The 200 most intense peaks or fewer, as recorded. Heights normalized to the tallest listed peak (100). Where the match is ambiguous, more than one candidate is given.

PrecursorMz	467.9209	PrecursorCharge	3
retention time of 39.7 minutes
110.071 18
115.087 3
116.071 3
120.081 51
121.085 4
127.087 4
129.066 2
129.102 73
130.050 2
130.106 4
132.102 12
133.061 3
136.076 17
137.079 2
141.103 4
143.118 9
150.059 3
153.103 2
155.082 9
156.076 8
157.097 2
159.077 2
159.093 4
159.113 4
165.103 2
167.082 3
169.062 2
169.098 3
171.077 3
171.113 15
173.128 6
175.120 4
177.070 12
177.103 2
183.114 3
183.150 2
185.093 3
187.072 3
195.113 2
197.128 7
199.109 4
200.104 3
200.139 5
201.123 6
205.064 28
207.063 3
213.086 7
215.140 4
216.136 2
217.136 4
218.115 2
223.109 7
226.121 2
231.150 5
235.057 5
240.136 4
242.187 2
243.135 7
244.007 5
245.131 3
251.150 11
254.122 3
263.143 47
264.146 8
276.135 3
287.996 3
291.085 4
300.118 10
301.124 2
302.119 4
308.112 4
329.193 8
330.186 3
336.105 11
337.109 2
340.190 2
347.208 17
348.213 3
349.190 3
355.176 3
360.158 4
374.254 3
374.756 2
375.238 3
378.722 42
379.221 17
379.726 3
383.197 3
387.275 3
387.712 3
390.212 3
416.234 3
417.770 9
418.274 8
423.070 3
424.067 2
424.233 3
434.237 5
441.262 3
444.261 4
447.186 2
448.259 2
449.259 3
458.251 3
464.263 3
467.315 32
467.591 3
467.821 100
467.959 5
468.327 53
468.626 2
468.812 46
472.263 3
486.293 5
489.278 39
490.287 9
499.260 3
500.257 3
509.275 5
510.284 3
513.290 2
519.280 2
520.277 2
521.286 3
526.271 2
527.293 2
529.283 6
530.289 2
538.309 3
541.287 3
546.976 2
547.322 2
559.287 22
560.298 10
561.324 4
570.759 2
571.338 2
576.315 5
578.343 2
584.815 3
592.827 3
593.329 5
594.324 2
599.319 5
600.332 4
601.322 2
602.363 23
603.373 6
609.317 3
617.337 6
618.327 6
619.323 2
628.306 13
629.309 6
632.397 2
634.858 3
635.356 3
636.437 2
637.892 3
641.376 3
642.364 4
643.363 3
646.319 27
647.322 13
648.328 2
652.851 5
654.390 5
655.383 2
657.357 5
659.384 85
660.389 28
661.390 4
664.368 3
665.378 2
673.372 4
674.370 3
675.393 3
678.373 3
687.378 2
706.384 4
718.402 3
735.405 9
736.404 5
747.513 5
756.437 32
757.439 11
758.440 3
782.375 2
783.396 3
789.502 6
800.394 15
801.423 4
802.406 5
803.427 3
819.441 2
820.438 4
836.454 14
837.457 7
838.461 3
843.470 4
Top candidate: KAFPDSPGLNRTV (almost certain, 99%)
Elemental formula: C62H100N18O19
Monoisotopic mass: 1400.7412 Da
Mass error: -0.2 ppm
Explained intensity: 37%
Backbone bonds with an ion: 9 of 12
From protein: Sepiapterin reductase (SPR, P35270)
Position in protein: 140-152
Precursor neutral mass: 1400.741 Da
Residues whose order the peaks leave open: K1-A2, R11-V13
Labelled peaks:
375.238	y3
489.278	y4
602.363	y5
659.384	y6
756.437	y7
378.722	y7^2+
843.470	y8
200.139	b2
347.208	b3
444.261	b4
559.287	b5
646.319	b6
800.394	b8
201.123	y2-H2O
641.376	y6-H2O
183.114	b2-NH3
329.193	b3-H2O
165.103	b3-H2O^2+
628.306	b6-H2O
618.327	a6
127.087	internal PG-CO
143.118	internal GL-CO
155.082	internal PG
157.097	internal SP-CO
167.082	internal SP-H2O
171.113	internal GL
185.093	internal SP
213.086	internal PD
245.131	internal FP
300.118	internal PDS
360.158	internal FPD
447.186	internal FPDS
538.309	internal PGLNR
120.081	immonium F
121.085	immonium F isotope
301.124	internal PDS isotope
348.213	b3 isotope
379.221	y7^2+ isotope
379.726	y7^2+ 2nd isotope
629.309	b6-H2O isotope
647.322	b6 isotope
648.328	b6 2nd isotope
660.389	y6 isotope
661.390	y6 2nd isotope
757.439	y7 isotope
758.440	y7 2nd isotope

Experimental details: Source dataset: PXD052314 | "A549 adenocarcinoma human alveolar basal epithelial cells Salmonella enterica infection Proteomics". The study covers Escherichia coli and Homo sapiens. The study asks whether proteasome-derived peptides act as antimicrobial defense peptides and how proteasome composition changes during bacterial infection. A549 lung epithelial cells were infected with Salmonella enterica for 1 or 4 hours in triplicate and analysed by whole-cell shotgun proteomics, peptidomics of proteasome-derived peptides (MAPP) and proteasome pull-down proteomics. Experimental condition: strain: A549; material: cells. Which protease was used? None; the peptides were measured undigested. Tandem mass spectra were obtained on Orbitrap Exploris 480 by means of HCD fragmentation.